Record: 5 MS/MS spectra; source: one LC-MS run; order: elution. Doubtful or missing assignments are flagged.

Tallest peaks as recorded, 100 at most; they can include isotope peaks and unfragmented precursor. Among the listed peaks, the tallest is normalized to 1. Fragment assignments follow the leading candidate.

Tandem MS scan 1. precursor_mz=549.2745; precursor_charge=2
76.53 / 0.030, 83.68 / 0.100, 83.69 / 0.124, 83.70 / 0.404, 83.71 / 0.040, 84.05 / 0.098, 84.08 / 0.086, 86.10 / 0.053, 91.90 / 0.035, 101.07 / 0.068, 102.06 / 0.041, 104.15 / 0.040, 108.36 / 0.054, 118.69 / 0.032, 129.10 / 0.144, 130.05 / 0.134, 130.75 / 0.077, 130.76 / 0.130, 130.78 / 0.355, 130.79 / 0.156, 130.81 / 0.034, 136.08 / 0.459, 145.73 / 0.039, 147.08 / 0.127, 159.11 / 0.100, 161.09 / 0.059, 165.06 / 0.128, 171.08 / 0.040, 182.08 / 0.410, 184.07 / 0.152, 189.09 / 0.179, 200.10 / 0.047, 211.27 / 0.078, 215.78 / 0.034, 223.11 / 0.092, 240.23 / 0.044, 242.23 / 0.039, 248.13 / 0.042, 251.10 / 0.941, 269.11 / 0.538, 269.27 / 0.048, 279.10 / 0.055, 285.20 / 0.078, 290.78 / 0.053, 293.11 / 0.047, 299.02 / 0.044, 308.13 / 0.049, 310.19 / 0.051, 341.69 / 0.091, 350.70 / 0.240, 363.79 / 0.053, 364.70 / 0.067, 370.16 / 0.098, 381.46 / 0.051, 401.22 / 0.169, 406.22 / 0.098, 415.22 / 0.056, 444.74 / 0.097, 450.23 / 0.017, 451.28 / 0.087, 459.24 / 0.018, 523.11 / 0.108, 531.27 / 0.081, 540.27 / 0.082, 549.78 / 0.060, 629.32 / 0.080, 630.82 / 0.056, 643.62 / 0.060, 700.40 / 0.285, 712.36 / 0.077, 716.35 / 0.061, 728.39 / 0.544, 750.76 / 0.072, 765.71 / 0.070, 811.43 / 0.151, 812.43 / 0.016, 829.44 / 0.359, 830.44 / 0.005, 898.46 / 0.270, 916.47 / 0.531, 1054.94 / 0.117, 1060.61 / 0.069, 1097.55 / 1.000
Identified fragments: 84.08 imm(K-NH3), 136.08 imm(Y), 161.09 TS-CO internal, 171.08 TS-H2O internal, 182.08 y1, 189.09 TS internal, 251.10 y2-H2O, 269.11 y2, 285.20 b2, 364.70 b6(2+), 370.16 y3, 406.22 b7-H2O(2+), 415.22 b7(2+), 540.27 p-H2O(2+), 629.32 b5, 700.40 a6, 728.39 b6, 811.43 b7-H2O, 812.43 b7-H2O iso1, 829.44 b7, 830.44 b7 iso1, 898.46 b8-H2O, 916.47 b8, 1097.55 p
Call: RKPC[Carbamidomethyl]SVTSY (confidence 90%)
PTMs: carbamidomethylation on C4
Calculated monoisotopic mass: 1096.5335 Da
Protein match: Epithelial sodium channel subunit alpha (SCNN1A, P37088)
Taxon: Homo sapiens
Stretches of unproven order: R1-K2, P3-S5

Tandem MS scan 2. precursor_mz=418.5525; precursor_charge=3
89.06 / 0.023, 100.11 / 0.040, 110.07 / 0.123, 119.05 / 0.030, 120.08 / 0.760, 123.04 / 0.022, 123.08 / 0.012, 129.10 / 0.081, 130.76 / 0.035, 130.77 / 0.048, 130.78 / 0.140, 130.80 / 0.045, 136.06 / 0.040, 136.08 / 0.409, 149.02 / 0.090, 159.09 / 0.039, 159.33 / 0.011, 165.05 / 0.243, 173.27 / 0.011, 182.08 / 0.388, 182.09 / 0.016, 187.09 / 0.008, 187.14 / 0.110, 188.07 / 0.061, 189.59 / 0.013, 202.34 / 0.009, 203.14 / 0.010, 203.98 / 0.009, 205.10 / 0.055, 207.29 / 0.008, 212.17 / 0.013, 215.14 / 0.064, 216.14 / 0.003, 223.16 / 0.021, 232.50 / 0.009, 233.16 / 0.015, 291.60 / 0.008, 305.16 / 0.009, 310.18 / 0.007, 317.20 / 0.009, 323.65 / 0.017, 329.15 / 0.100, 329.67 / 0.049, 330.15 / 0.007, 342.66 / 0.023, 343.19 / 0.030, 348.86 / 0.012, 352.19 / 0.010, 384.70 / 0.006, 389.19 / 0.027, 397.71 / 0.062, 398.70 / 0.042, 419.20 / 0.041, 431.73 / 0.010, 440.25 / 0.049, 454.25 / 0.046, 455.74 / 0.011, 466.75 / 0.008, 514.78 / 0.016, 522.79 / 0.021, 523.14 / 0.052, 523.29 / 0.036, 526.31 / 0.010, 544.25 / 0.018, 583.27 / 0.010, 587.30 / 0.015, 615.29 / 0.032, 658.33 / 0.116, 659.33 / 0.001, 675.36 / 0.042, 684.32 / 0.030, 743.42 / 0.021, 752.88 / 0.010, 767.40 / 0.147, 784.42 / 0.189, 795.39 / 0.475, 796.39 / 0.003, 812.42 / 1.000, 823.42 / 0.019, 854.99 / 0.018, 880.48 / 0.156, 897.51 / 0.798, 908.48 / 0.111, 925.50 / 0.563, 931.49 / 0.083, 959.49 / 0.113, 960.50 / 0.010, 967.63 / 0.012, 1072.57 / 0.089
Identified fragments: 110.07 imm(H), 120.08 imm(F), 136.08 imm(Y), 182.08 y1, 329.15 y2, 329.67 b5-NH3(2+), 330.15 y2 iso1, 397.71 b6-H2O(2+), 419.20 RFD internal, 454.25 b7-H2O(2+), 658.33 b5-NH3, 659.33 b5-NH3 iso1, 675.36 b5, 784.42 a6, 795.39 b6-NH3, 796.39 b6-NH3 iso1, 812.42 b6, 897.51 a7, 908.48 b7-NH3, 925.50 b7, 1072.57 b8
Call: KQRFDHIFY (confidence 80%); REKNFHIFY (confidence 10%)
Different peptides fit this precursor.

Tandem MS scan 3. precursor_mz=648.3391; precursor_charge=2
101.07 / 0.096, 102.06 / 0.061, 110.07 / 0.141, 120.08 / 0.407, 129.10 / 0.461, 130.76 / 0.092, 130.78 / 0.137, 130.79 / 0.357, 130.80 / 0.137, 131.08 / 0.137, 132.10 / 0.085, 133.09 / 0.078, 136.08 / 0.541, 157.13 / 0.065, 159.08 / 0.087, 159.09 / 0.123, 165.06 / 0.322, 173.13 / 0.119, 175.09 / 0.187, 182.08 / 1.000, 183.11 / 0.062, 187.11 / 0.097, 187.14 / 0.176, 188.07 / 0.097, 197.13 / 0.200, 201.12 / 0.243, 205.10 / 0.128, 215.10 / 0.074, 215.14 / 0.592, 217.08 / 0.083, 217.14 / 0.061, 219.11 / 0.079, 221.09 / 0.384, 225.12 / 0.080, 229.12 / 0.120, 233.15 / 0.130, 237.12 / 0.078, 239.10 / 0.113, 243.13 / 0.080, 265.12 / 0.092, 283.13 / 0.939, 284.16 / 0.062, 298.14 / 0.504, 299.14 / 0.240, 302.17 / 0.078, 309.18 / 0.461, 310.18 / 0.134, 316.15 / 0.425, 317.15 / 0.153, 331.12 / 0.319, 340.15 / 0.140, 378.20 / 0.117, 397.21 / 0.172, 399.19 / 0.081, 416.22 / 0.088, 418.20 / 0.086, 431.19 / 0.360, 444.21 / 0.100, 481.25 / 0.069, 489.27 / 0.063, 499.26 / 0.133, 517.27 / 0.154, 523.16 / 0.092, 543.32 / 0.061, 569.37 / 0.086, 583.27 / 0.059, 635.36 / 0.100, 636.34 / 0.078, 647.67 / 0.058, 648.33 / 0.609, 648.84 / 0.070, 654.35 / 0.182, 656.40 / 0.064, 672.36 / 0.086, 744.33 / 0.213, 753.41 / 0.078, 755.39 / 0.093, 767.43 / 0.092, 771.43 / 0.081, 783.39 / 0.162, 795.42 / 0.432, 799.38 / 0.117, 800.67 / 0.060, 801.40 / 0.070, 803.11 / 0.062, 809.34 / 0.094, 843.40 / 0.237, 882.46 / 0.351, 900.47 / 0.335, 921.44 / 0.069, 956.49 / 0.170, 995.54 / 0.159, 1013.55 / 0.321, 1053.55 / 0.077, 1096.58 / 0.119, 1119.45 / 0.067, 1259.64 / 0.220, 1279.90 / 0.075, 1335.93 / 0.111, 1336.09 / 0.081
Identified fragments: 102.06 a1, 136.08 imm(Y), 182.08 y1, 215.14 a2, 225.12 b2-H2O, 243.13 b2, 265.12 y2-H2O, 283.13 y2, 298.14 LDS-H2O internal, 299.14 LDS-H2O internal iso1, 316.15 LDS internal, 317.15 LDS internal iso1, 340.15 b3-H2O, 378.20 y3-H2O, 654.35 b6-H2O, 672.36 b6, 783.39 b7-H2O, 801.40 b7, 882.46 b8-H2O, 900.47 b8, 995.54 b9-H2O, 1013.55 b9, 1053.55 y9, 1096.58 b10-H2O
Call: ELDSKVEVLTY (confidence 99%)
PTMs: none
Calculated monoisotopic mass: 1294.6656 Da
Protein match: Sorting nexin-7 (SNX7, Q9UNH6)
Taxon: Homo sapiens
Stretches of unproven order: E1-L2, D3-V6

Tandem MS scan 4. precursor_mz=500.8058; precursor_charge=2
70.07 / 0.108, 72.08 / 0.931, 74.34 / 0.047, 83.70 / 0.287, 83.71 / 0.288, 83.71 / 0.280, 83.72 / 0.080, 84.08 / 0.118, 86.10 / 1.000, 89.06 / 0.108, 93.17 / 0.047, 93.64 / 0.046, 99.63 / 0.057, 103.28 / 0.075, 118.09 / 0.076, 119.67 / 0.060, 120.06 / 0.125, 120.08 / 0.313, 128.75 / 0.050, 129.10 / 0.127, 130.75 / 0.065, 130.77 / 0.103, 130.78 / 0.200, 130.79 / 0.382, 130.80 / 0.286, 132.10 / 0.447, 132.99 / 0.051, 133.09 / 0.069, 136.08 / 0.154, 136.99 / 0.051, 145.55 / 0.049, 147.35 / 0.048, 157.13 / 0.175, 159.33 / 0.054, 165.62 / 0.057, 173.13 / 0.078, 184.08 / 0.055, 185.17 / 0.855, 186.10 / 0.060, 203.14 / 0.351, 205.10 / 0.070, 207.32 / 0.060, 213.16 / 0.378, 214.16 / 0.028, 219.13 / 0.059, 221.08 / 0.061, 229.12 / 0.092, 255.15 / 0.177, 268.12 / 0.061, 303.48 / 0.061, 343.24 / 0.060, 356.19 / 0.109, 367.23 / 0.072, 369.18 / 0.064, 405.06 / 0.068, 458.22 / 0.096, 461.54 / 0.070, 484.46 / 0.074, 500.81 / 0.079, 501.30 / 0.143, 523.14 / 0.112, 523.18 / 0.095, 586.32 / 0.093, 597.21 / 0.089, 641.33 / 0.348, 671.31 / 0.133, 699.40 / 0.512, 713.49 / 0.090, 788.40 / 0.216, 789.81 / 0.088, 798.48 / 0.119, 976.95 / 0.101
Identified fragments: 72.08 imm(V), 84.08 imm(K-NH3), 86.10 imm(L/I), 132.10 y1, 203.14 y2, 343.24 b3, 458.22 LTEN internal, 500.81 p(2+), 586.32 b5, 699.40 b6, 798.48 b7
Call: KLTENLVAL (confidence 80%)

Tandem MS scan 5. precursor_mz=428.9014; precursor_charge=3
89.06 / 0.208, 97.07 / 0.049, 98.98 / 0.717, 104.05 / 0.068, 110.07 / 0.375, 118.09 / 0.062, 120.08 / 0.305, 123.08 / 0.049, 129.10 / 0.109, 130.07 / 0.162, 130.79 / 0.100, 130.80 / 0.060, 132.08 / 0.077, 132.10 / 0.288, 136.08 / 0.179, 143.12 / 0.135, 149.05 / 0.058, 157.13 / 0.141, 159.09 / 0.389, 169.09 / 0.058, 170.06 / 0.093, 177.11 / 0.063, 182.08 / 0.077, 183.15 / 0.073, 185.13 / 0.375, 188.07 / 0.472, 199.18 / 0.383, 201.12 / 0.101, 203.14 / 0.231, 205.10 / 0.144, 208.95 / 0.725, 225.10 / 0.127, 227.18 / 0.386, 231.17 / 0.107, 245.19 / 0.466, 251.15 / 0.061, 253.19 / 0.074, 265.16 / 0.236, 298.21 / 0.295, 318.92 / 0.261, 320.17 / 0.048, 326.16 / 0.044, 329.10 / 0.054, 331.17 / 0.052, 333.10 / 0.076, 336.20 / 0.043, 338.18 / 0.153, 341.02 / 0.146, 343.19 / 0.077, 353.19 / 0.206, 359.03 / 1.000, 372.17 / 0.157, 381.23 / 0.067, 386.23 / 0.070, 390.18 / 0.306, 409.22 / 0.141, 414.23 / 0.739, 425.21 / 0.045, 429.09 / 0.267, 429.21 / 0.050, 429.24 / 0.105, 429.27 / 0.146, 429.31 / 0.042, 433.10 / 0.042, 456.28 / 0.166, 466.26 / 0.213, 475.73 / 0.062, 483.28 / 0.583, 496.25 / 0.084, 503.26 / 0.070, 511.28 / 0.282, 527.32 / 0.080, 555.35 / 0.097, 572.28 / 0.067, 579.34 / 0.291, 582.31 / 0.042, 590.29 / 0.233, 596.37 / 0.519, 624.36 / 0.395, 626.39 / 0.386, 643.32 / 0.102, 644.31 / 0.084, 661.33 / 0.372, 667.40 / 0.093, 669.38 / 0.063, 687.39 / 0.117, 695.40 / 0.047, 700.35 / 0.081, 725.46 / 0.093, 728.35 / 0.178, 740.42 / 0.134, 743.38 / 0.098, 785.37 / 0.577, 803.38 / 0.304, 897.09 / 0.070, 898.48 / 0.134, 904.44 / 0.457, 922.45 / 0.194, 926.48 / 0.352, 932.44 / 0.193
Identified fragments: none made
Call: no confident match

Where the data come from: Derived from Homo sapiens. The study profiles MHC class I-presented peptides of human induced pluripotent stem cells to find pluripotency-associated peptides that could serve as shared tumor-specific antigens. Three iPSC lines were analysed either untreated or after interferon gamma treatment to raise MHC-I levels, each in two technical injections. Peptides analyzed as is, no protease digest. The mass spectrometer was Q Exactive HF.